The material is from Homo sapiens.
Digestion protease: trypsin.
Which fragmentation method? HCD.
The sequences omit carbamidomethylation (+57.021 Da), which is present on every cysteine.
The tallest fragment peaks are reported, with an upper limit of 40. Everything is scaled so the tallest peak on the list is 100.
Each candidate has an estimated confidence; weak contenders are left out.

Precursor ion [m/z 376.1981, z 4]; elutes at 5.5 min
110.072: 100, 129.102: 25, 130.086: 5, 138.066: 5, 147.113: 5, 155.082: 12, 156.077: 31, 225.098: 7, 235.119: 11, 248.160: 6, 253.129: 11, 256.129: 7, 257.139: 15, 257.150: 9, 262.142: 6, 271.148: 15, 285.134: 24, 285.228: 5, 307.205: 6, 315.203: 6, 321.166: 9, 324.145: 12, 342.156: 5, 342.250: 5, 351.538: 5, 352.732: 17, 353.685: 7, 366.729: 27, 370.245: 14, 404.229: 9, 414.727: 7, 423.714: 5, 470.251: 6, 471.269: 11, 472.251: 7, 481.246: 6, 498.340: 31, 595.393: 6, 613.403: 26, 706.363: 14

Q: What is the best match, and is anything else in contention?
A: HFGKAPGTPHSHTK
Reliability: near certain, 99%

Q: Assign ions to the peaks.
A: 110.072 = imm. H, 129.102 = y(1)-H2O, 130.086 = y(1)-NH3, 147.113 = y(1), 155.082 = internal PG, 225.098 = internal HS, 235.119 = internal PH, 248.160 = y(2), 256.129 = internal PGT, 257.139 = a(2), 262.142 = b(5)-H2O²⁺, 271.148 = b(5)²⁺, 285.134 = b(2), 321.166 = y(9)³⁺, 324.145 = b(3)-H2O, 342.156 = b(3), 353.685 = y(6)²⁺, 404.229 = internal FGKA, 423.714 = y(8)-H2O²⁺, 470.251 = b(4), 472.251 = y(4), 481.246 = y(9)²⁺, 706.363 = y(6)

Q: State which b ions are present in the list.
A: b2, b3, b4 and b5.

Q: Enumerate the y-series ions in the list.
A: y1, y2, y4, y6 and y9.

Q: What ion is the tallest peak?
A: m/z: 110.072 | Ion: imm. H | Description: the immonium ion of histidine